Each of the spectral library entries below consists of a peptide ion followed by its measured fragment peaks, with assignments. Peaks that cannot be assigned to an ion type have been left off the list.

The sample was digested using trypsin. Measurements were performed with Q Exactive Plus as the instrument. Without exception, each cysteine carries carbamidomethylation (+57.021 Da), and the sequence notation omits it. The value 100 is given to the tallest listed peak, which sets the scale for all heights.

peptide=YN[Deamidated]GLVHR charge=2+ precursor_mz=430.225
Mz 72.081; h 4; label V immonium
Mz 86.097; h 9; label L/I immonium
Mz 110.072; h 2; label H immonium
Mz 136.076; h 100; label Y immonium
Mz 175.119; h 13; label y1
Mz 251.101; h 3; label a2
Mz 262.070; h 2; label b2-NH3
Mz 279.098; h 5; label b2
Mz 286.138; h 3; label int(N[Deamidated]GL)
Mz 291.179; h 5; label y5++
Mz 312.177; h 10; label y2
Mz 336.119; h 3; label b3
Mz 348.692; h 8; label y6++
Mz 411.246; h 16; label y3
Mz 421.217; h 4; label precursor-H2O++
Mz 421.714; h 5; label precursor-NH3++
Mz 524.332; h 3; label y4
Mz 581.352; h 18; label y5
Mz 679.353; h 3; label y6-NH3
Mz 696.378; h 25; label y6
Probability correct: 0.99